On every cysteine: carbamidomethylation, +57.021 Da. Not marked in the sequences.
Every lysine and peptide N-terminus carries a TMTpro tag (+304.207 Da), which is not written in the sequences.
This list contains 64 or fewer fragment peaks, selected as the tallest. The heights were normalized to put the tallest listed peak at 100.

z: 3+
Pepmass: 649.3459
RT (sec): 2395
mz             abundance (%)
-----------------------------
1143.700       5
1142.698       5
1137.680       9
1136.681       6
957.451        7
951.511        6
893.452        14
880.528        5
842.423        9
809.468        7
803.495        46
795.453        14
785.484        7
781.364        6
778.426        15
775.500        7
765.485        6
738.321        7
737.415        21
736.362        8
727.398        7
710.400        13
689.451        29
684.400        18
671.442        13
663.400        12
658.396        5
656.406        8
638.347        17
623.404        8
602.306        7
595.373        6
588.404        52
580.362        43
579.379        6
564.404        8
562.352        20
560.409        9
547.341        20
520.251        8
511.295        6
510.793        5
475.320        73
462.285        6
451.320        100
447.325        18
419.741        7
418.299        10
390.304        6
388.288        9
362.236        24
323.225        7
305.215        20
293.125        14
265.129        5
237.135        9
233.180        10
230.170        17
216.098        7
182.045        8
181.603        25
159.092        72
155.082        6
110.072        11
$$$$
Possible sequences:
  GIITNWDDM(ox)EK, probability 0.99
Calculated mass: 1945.0112 Da
Precursor mass error: +2.4 ppm
Explained intensity: 62%
Neutral mass: 1945.016 Da
Peptide ends: one end was not made by the enzyme
Order not fixed by the main ion series: none
Annotation:
- 159.092: imm(W)
- 216.098: internal TN
- 305.215: cleaved tag
- 362.236: b(1)
- 447.325: a(2)
- 451.320: y(1)
- 475.320: b(2)
- 560.409: a(3)
- 562.352: y(2)-H2O
- 580.362: y(2)
- 588.404: b(3)
- 663.400: y(3)-CH4SO
- 671.442: b(4)-H2O
- 689.451: b(4)
- 727.398: y(3)
- 736.362: y(9)²⁺
- 775.500: a(5)
- 778.426: y(4)-CH4SO
- 785.484: b(5)-H2O
- 803.495: b(5)
- 842.423: y(4)
- 893.452: y(5)-CH4SO
- 957.451: y(5)

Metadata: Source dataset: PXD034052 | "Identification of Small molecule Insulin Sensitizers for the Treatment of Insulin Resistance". Source organism: Mus musculus. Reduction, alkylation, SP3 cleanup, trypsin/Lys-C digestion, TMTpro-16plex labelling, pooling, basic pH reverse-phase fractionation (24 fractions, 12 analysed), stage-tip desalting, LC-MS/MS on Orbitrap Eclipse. Conditions of this sample: multiplex: pooled TMTpro-16plex channels of mixed experimental conditions. The protease here was trypsin. MS instrument: Orbitrap Eclipse | fragmentation: HCD.